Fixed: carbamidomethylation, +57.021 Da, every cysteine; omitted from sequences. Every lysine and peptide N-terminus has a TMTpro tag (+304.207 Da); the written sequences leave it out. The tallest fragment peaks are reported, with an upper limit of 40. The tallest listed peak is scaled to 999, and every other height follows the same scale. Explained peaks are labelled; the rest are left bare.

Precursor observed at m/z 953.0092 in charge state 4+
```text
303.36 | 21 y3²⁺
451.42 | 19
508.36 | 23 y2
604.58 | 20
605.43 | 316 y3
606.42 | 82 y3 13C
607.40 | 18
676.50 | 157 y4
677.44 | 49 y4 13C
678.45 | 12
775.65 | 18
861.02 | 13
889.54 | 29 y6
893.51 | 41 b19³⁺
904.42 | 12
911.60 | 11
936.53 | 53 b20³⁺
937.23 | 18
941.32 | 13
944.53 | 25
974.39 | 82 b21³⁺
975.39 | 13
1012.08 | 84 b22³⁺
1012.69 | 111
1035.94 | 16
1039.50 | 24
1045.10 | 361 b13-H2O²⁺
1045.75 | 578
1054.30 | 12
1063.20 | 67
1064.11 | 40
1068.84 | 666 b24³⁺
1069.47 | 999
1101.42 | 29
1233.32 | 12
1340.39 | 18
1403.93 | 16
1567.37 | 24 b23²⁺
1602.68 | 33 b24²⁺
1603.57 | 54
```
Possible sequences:
1. N(deam)HKEEMSQLTGQNSGDVNVEINVAPGK 0.35
2. NHKEEMSQ(deam)LTGQNSGDVNVEINVAPGK 0.20
3. NHKEEMSQLTGQN(deam)SGDVNVEINVAPGK 0.15
4. NHKEEMSQLTGQ(deam)NSGDVNVEINVAPGK 0.05
Precursor neutral mass: 3808.008 Da

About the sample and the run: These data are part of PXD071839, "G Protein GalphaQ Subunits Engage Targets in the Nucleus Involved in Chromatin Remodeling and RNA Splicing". The sample was taken from Homo sapiens. The sample: strain: HEK293A; material: cells; extract: streptavidin pulldown of biotinylated proteins; multiplexed conditions: Galphaq(Q209L)-TurboID, Galphaq(wild type)-TurboID, TurboID-CaaX control. The proteins were cleaved with trypsin. Recorded with CID fragmentation (instrument: Orbitrap Fusion). Fragments were measured at unit resolution, so match them within 0.5 m/z.